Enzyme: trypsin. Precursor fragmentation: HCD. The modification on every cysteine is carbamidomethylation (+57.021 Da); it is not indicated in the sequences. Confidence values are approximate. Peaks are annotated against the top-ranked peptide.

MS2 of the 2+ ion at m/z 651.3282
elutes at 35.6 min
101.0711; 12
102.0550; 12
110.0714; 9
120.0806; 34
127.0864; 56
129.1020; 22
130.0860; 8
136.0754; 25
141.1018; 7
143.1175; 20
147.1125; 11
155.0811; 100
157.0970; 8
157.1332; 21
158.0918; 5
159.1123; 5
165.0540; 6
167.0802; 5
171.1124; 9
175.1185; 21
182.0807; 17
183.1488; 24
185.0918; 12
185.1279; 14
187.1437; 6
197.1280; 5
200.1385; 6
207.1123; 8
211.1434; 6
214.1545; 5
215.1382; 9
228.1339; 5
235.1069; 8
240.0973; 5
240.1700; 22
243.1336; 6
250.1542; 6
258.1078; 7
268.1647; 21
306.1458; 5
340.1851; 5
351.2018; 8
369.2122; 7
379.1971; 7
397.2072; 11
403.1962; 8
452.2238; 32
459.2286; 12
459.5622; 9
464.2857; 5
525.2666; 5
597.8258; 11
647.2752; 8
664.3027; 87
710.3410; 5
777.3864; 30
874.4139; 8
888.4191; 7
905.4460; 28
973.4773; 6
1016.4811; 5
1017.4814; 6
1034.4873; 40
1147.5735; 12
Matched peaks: 175.12 (y1 +R), 452.22 (y3 +YN), 664.30 (y5 +PD), 777.39 (y6 +L), 905.45 (y7 +Q), 1034.49 (y8 +E), 1147.57 (y9 +I), 155.08 (b2 +GP), 268.16 (b3 +I), 397.21 (b4 +E), 525.27 (b5 +Q), 158.09 (y1-NH3), 647.28 (y5-NH3), 888.42 (y7-NH3), 1016.48 (y8-H2O), 250.15 (b3-H2O), 379.20 (b4-H2O), 127.09 (a2), 240.17 (a3), 369.21 (a4), 183.15 (int. PI-CO), 211.14 (int. PI), 215.14 (int. IE-CO), 240.10 (int. EQ-H2O), 243.13 (int. IE), 258.11 (int. EQ), 340.19 (int. PIE), 101.07 (imm(Q)), 102.06 (imm(E)), 136.08 (imm(Y)), 1017.48 (y8-H2O isotope)
Call: GPIEQLPDYNR 99%
Mods: none
Elemental formula: C57H88N16O19
Calculated monoisotopic mass: 1300.6412 Da
Precursor mass error: +0.5 ppm
Intensity explained: 66%
Measured neutral mass: 1300.642 Da